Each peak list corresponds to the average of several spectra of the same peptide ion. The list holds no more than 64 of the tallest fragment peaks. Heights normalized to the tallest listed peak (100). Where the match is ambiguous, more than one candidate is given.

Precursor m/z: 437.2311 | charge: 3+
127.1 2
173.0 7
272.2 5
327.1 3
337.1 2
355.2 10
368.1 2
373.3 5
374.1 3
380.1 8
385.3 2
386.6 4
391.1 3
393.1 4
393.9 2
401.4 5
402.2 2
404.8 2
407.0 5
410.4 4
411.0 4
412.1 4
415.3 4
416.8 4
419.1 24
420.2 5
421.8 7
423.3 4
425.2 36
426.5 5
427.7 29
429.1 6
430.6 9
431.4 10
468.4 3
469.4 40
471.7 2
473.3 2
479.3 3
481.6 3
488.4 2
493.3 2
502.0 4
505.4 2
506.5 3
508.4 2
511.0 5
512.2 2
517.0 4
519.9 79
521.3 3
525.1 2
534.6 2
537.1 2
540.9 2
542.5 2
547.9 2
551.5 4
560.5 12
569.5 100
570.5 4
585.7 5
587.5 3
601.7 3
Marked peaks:
272.2  b3
355.2  b4-H2O
373.3  b4
380.1  y9(3+)
419.1  y6(2+)
431.4  precursor-H2O(3+)
469.4  y7(2+)
519.9  y8(2+)
560.5  y4
569.5  y9(2+)
Leading candidate: GDVTTYLIHYK
Estimated probability: 99%
Formula: C61H92N14O18; Monoisotopic mass: 1308.6714 Da; Bonds covered: 5 of 10; Source protein: Chromatin modification-related protein eaf3 (alp13, O13953); Order not fixed by the main ion series: G1-D2, Y6-L7, I8-K11

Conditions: organism=Schizosaccharomyces pombe. Fragmentation used: CID. Fragment masses are of low resolution, good to about 0.5 m/z.